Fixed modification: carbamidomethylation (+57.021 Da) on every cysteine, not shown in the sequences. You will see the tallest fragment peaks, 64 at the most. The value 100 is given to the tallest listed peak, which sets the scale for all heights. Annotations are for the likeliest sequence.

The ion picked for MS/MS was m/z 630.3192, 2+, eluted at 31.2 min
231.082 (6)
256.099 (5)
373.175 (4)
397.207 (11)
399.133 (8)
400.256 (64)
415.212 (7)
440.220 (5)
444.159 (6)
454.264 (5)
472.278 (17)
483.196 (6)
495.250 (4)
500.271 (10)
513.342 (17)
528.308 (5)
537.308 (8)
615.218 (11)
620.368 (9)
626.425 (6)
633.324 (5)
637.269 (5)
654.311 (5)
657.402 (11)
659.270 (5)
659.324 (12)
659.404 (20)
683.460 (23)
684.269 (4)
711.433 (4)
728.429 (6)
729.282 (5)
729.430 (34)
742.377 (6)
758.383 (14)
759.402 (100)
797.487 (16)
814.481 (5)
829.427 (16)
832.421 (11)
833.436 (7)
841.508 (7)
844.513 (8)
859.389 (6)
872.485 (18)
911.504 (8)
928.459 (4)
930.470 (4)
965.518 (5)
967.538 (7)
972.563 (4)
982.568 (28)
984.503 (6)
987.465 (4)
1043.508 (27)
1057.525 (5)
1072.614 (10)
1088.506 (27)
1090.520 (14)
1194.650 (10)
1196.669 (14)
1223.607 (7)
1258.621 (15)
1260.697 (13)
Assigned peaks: 659.324: y5 | 758.383: y6 +V | 829.427: y7 +A | 415.212: y7^2 | 1057.525: y9 +DL
Match: TTDLAVYASYR
Match confidence: fairly confident, 90%
PTMs: none; Formula: C56H86N14O19; Precursor error: +3.6 ppm; Share of listed intensity explained: 7%; Bonds covered: 4 of 10
Probable second peptide in the scan: EM[+15.9949]ANNGLIPGVK, 2+, precursor 629.83. Ions: 400.256: y4 | 513.342: y5 | 626.425: y6 | 797.487: y8 | 982.568: y10

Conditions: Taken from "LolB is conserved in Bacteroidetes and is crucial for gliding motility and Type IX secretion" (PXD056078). The biological source of the sample is Flavobacterium johnsoniae. Proteins were subjected to digestion with trypsin. Data acquired on timsTOF Pro.